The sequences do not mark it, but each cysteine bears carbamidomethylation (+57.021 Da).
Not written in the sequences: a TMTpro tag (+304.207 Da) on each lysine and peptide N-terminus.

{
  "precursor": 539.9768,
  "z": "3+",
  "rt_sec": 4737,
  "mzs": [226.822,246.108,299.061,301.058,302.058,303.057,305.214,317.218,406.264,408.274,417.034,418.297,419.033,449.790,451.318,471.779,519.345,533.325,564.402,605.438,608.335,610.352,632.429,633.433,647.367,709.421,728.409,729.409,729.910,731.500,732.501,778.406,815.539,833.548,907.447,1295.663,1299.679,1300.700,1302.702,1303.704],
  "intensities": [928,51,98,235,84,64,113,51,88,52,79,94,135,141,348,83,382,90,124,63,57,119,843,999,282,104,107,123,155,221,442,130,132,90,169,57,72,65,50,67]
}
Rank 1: IDNMEFLK
Probability correct: 99%
PTMs: only the fixed ones; Monoisotopic mass: 1616.9093 Da; Precursor error: -0.5 ppm; Share of listed intensity explained: 18%; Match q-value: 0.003; Protein: SMC-Scp complex subunit ScpB (Bd1977, Q6MLN0); Precursor neutral mass: 1616.909 Da; Order not shown by the fragments: none
Interpreted peaks:
451.318,y1
647.367,b3
907.447,b5
778.406,b4
564.402,y2
305.214,whole tag
418.297,b1
533.325,b2

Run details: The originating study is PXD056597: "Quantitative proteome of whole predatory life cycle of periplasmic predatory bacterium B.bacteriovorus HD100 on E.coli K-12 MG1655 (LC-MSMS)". Source species: Bdellovibrio bacteriovorus HD100. Experimental condition: strain: HD100 and K-12 MG1655; material: cell pellet; genotype: wild type; medium: Ca/HEPES buffer. enzyme=trypsin. Instrument: Orbitrap Fusion Lumos.